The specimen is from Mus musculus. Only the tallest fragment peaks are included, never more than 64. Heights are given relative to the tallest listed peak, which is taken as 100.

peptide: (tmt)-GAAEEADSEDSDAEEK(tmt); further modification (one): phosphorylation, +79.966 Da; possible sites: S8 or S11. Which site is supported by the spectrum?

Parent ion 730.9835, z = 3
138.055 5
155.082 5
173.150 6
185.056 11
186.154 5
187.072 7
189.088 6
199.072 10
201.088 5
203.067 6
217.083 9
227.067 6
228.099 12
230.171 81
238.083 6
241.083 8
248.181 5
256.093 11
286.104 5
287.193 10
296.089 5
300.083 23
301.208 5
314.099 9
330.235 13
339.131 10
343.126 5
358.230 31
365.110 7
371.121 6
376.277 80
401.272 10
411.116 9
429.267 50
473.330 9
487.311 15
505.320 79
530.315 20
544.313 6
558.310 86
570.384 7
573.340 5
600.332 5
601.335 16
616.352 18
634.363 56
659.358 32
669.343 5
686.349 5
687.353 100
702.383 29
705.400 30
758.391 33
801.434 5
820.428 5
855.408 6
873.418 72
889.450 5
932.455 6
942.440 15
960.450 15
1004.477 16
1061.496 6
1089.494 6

The position is S11, as in (tmt)-GAAEEADSEDS(ph)DAEEK(tmt). Ion(s) b8+ at 960.450 and b9+ at 1089.494: match for S11, no match for S8.

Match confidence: 99%
Annotated peaks: {"185.06": "DS-H2O internal", "187.07": "AD internal", "189.09": "SE-CO internal", "199.07": "SE-H2O internal", "201.09": "AE internal", "203.07": "DS internal", "217.08": "SE internal", "230.17": "whole tag", "287.19": "b1+", "330.24": "a2+", "358.23": "b2+", "376.28": "y1+", "401.27": "a3+", "429.27": "b3+", "487.31": "y2-H2O+", "505.32": "y2+", "530.32": "a4+", "558.31": "b4+", "616.35": "y3-H2O+", "634.36": "y3+", "659.36": "a5+", "669.34": "b5-H2O+", "687.35": "b5+", "705.40": "y4+", "758.39": "b6+", "820.43": "y5+", "855.41": "b7-H2O+", "873.42": "b7+", "889.45": "y6-H3PO4+", "932.46": "a8+", "942.44": "b8-H2O+", "960.45": "b8+", "1004.48": "y7-H3PO4+", "1061.50": "a9+", "1089.49": "b9+"}